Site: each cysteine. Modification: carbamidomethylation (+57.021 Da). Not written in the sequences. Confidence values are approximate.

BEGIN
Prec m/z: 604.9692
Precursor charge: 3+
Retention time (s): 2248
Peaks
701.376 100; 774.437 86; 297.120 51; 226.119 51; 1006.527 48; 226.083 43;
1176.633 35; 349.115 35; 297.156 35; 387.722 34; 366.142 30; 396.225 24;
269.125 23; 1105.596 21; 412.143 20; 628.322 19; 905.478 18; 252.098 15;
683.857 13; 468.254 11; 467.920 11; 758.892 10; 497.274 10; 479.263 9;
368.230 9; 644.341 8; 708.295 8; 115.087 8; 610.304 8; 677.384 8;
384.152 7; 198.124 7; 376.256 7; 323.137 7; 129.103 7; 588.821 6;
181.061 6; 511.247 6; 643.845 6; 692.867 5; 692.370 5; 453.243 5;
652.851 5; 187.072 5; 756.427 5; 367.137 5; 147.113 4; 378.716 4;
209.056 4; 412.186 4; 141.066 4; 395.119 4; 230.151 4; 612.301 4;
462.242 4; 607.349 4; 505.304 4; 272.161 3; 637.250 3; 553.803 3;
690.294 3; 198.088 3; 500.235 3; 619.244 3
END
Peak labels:
  701.376 y13++
  774.437 y7
  297.120 b3
  226.119 int(PQ)
  1006.527 y9
  226.083 b2
  1176.633 y11
  297.156 int(PQA)
  387.722 y7++
  396.225 int(PQAV)
  269.125 a3
  1105.596 y10
  905.478 y8
  758.892 y14++
  497.274 int(PQAVT)
  644.341 y12-NH3++
  708.295 b7
  677.384 y6
  198.124 int(PQ-CO)
  376.256 y3
  129.103 y1-H2O
  588.821 y11++
  643.845 y12-H2O++
  692.867 y13-NH3++
  692.370 y13-H2O++
  453.243 y8++
  652.851 y12++
  187.072 int(AD)
  756.427 y7-H2O
  147.113 y1
  378.716 y7-H2O++
  209.056 b2-NH3
  412.186 int(ADPQ)
  395.119 b4-NH3
  230.151 int(TK)
  505.304 y4
  272.161 int(AVT)
  198.088 a2
  500.235 int(PATET)
  619.244 b6-H2O
Peptide: [-17.0265]-QNADPQAVTMPATETKK
Probability correct: 99%
Not ruled out: none found
PTMs: cyclisation to pyroglutamate on the N-terminus; Elemental formula: C76H125N21O28S; Share of listed intensity explained: 75%; Protein match: Melanoma-associated antigen D2 (MAGED2, Q9UNF1); Species: Homo sapiens

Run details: Taxonomy: Homo sapiens. Proteolysis was carried out with trypsin. The peptide ions were fragmented by HCD.